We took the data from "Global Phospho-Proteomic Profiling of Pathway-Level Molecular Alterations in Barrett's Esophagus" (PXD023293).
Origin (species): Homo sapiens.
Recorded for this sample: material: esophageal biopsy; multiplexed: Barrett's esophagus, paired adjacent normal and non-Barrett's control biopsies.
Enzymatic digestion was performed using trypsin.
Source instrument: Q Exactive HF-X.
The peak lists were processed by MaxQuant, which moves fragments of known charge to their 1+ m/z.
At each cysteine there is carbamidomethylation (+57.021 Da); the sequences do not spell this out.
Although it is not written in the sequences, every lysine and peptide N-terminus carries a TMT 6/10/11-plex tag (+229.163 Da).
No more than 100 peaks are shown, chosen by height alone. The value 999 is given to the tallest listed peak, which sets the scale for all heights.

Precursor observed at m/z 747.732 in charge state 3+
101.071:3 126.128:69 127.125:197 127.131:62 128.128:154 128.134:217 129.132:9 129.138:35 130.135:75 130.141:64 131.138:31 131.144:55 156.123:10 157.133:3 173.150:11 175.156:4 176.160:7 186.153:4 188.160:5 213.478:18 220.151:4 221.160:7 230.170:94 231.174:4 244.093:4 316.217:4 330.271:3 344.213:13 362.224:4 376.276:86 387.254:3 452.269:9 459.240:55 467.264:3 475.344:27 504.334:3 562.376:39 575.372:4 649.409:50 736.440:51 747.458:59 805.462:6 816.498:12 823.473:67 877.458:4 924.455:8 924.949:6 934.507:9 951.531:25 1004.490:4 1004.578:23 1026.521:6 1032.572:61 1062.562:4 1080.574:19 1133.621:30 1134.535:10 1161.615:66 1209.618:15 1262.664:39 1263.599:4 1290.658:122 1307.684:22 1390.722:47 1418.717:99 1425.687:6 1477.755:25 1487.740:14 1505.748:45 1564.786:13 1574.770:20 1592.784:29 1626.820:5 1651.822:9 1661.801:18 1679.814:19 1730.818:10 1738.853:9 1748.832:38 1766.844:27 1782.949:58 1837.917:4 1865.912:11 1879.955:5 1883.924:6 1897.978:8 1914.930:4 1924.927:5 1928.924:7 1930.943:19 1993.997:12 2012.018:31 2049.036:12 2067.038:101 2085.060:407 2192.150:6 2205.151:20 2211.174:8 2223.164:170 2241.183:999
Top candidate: NDKSEEEQSSSSVK
Assignment confidence: 99%
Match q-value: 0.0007
Species: Homo sapiens
Stretches of unproven order: none
Marked peaks: 101.071 (imm Q), 126.128 (reporter), 127.125 (reporter), 127.131 (reporter), 128.128 (reporter), 128.134 (reporter), 129.132 (reporter), 129.138 (reporter), 130.135 (reporter), 130.141 (reporter), 131.138 (reporter), 131.144 (reporter), 230.170 (intact tag), 231.174 (intact tag M+1), 316.217 (a1), 344.213 (b1), 376.276 (y1), 452.269 (b4²⁺), 459.240 (b2), 467.264 (y7-H2O²⁺), 475.344 (y2), 562.376 (y3), 649.409 (y4), 736.440 (y5), 805.462 (y6-H2O), 816.498 (b3), 823.473 (y6), 924.455 (b13-H2O²⁺), 924.949 (b13-H2O²⁺ M+1), 934.507 (y7-NH3), 951.531 (y7), 1004.578 (a5), 1032.572 (b5), 1062.562 (y8-H2O), 1080.574 (y8), 1133.621 (a6), 1161.615 (b6), 1209.618 (y9), 1262.664 (a7), 1290.658 (b7), 1390.722 (a8), 1418.717 (b8), 1425.687 (y11), 1477.755 (a9), 1487.740 (b9-H2O), 1505.748 (b9), 1564.786 (a10), 1574.770 (b10-H2O), 1592.784 (b10), 1651.822 (a11), 1661.801 (b11-H2O), 1679.814 (b11), 1738.853 (a12), 1748.832 (b12-H2O), 1766.844 (b12), 1782.949 (y12), 1837.917 (a13), 1865.912 (b13), 1879.955 (y13-H2O), 1897.978 (y13), 2241.183 (parent)